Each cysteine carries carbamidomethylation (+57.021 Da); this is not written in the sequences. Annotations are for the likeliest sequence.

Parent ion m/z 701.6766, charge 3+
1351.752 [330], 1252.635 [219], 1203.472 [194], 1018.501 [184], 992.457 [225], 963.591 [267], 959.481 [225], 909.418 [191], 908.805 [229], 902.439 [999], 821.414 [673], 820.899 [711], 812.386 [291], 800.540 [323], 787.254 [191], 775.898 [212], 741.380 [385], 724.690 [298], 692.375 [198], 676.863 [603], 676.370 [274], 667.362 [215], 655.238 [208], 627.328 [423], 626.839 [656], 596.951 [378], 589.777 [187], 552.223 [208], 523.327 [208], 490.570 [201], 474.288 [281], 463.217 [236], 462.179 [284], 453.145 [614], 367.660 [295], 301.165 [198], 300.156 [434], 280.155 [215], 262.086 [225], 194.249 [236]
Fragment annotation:
y14^2+ 902.439
y13^2+ 820.899
y10^2+ 626.839
int(YCE) 453.145
b3 300.156
y11 1351.752
y13-NH3^2+ 812.386
y4 474.288
y11^2+ 676.370
y8 963.591
b4 463.217
y11-H2O^2+ 667.362
Top candidate: ADIYCEVCEYVVKEVVK
P(correct): 0.90
Not ruled out: n/a
Modified residues: only the fixed ones
Molecular formula: C93H147N21O30S2
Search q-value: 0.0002
Measured neutral mass: 2102.008 Da
Order not fixed by the main ion series: A1-I3, C5-E6, C8-E9, Y10-K13, E14-K17

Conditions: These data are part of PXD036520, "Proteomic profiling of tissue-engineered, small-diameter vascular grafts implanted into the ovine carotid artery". Material from Ovis aries was analysed. Cleaved with trypsin. Tandem mass spectra were obtained on timsTOF Pro.